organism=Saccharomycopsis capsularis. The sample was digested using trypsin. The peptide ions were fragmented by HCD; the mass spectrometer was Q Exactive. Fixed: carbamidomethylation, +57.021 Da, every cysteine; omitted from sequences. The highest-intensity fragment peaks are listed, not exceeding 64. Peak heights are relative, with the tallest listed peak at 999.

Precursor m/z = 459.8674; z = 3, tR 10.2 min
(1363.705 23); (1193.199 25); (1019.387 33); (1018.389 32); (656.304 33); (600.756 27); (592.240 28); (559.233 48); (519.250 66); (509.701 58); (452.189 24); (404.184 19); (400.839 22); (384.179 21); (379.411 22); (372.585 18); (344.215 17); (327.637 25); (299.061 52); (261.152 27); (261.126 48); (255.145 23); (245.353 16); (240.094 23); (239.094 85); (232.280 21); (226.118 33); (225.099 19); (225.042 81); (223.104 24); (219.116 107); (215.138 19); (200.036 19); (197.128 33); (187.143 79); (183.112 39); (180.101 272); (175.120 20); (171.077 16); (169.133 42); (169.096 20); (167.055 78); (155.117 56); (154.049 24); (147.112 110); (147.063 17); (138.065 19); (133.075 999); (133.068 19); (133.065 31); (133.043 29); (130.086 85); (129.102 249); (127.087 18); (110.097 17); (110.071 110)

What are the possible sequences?
LM(+15.99)VDCSHGNSNK 99%

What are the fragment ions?
110.071: imm H, 129.102: y1-H2O+, 130.086: y1-NH3+, 133.043: imm C(cam), 147.112: y1+, 197.128: b2-CH4SO+, 223.104: y4-NH3++, 261.126: b2+, 261.152: y2+, 452.189: y8++, 509.701: y9++, 519.250: y5+, 656.304: y6+, 1018.389: y9+, 1019.387: y9+ iso1